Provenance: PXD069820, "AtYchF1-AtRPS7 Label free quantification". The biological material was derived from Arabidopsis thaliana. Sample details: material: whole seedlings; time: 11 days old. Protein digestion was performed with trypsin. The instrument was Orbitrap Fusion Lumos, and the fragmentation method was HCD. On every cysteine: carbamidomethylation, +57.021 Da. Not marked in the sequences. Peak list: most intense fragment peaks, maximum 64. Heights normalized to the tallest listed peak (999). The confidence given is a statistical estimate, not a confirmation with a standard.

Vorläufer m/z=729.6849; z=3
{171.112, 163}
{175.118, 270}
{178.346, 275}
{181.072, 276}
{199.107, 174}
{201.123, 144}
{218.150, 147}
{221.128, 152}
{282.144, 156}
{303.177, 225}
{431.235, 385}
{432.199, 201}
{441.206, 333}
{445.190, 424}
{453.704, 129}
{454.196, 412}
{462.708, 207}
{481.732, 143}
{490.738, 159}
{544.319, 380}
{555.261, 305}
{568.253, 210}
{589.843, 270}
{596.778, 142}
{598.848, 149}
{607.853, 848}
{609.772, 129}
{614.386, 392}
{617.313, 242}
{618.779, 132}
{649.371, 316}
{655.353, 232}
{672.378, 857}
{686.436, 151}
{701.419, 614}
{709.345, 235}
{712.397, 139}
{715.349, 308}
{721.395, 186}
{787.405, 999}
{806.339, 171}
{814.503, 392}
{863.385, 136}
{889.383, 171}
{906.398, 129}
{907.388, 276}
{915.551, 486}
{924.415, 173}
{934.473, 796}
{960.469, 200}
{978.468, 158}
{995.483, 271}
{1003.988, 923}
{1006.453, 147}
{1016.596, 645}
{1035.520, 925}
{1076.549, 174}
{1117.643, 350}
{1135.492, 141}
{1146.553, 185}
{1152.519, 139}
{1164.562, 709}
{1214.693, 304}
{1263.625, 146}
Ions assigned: 175.12 -> y1 +R, 303.18 -> y2 +Q, 431.24 -> y3 +Q, 544.32 -> y4 +L, 672.38 -> y5 +Q, 787.41 -> y6 +D, 934.47 -> y7 +F, 1035.52 -> y8 +T, 1164.56 -> y9 +E, 1263.63 -> y10 +V, 960.47 -> y17(2+), 1003.99 -> y18(2+) +S, 181.07 -> b1 +[Carbamyl]-H, 924.42 -> b9, 462.71 -> b9(2+), 1152.52 -> b11 +VE, 655.35 -> y5-17, 1146.55 -> y9-18, 995.48 -> y18-17(2+), 806.34 -> b8-17, 906.40 -> b9-18, 907.39 -> b9-17, 453.70 -> b9-18(2+), 454.20 -> b9-17(2+), 1006.45 -> b10-17, 1135.49 -> b11-17, 568.25 -> b11-17(2+), 618.78 -> b12-17(2+), 201.12 -> internal TV
What it could be: {"[Carbamyl]-HSGRPGGMTVETFDQLQQR": "strong"}
PTMs: carbamylation on the N-terminus; Elemental formula: C90H143N31O31S; Calculated mass: 2186.0287 Da; Explained intensity: 52%; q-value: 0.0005; Source protein: Large ribosomal subunit protein uL13c (RPL13, Q9SYL9); Protein positions: 167-185; Species: Arabidopsis thaliana; Order not fixed by the main ion series: G3-T9